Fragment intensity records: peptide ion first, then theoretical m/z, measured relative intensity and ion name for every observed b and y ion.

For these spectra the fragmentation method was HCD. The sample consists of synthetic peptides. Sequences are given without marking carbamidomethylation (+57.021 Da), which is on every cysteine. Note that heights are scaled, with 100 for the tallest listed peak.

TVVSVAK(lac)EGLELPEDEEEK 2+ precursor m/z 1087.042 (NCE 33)
(147.113 5) y1
(201.123 25) b2
(276.155 5) y2
(300.192 10) b3
(387.224 10) b4
(405.198 6) y3
(534.241 10) y4
(649.268 14) y5
(875.363 100) y7
(988.447 28) y8
(1117.490 17) y9
(1230.574 7) y10
(1287.595 29) y11
(1416.638 17) y12

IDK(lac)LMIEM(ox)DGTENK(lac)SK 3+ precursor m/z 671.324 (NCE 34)
(147.113 41) y1
(229.118 14) b2
(234.145 24) y2
(418.211 8) y7 2+
(429.234 100) b3
(434.261 18) y3
(542.318 35) b4
(548.304 20) y4
(549.243 8) y9 2+
(673.359 33) b5
(677.346 29) y5
(735.826 16) y12 2+
(778.394 26) y6
(786.443 12) b6
(835.416 47) y7
(933.429 14) b15 2+
(950.443 64) y8
(1097.478 14) y9

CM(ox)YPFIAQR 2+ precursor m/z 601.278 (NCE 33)
(175.119 23) y1
(303.178 3) y2
(366.214 9) y6 2+
(374.215 13) y3
(447.745 1) y7 2+
(487.299 7) y4
(634.367 12) y5
(731.420 100) y6
(894.483 53) y7
(1041.519 2) y8